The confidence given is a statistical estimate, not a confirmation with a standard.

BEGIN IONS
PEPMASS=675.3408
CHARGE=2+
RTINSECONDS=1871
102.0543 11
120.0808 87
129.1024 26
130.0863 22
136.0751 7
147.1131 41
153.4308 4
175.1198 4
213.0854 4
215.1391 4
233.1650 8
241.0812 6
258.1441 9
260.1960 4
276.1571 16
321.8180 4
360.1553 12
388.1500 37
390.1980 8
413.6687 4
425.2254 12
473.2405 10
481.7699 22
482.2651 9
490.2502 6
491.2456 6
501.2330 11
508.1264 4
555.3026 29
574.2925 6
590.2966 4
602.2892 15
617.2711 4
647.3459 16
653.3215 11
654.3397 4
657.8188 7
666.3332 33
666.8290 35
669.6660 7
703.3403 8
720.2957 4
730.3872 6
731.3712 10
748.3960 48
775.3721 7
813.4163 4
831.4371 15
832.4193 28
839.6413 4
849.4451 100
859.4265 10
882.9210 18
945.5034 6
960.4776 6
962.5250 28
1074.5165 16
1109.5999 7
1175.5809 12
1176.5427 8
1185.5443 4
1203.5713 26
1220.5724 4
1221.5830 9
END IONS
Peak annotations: 147.1131 -> y1 +K; 276.1571 -> y2 +E; 390.1980 -> y3 +N; 491.2456 -> y4 +T; 647.3459 -> y5 +R; 748.3960 -> y6 +T; 849.4451 -> y7 +T; 425.2254 -> y7(2+); 962.5250 -> y8 +L; 481.7699 -> y8(2+); 1109.5999 -> y9 +F; 555.3026 -> y9(2+); 241.0812 -> b2 +(-17.03)-QE; 388.1500 -> b3 +F; 501.2330 -> b4 +L; 602.2892 -> b5 +T; 703.3403 -> b6 +T; 859.4265 -> b7 +R; 960.4776 -> b8 +T; 1074.5165 -> b9 +N; 1203.5713 -> b10 +E; 129.1024 -> y1-18; 130.0863 -> y1-17; 258.1441 -> y2-18; 473.2405 -> y4-18; 730.3872 -> y6-18; 731.3712 -> y6-17; 831.4371 -> y7-18; 832.4193 -> y7-17; 945.5034 -> y8-17; 1185.5443 -> b10-18; 213.0854 -> a2; 360.1553 -> a3; 666.3332 -> precursor-18(2+); 666.8290 -> precursor-17(2+); 215.1391 -> internal LT; 102.0543 -> immonium E; 120.0808 -> immonium F
Call: (-17.03)-QEFLTTRTNEK (99%)
Modifications: cyclisation to pyroglutamate on the N-terminus; Precursor mass error: +3.5 ppm; Share of listed intensity explained: 82%; Bonds covered: 9 of 10; From protein: Desmin (DES, P17661); Residues whose order the peaks leave open: Q1-E2

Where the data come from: Sample organism: Homo sapiens. Fragment ions were generated by HCD.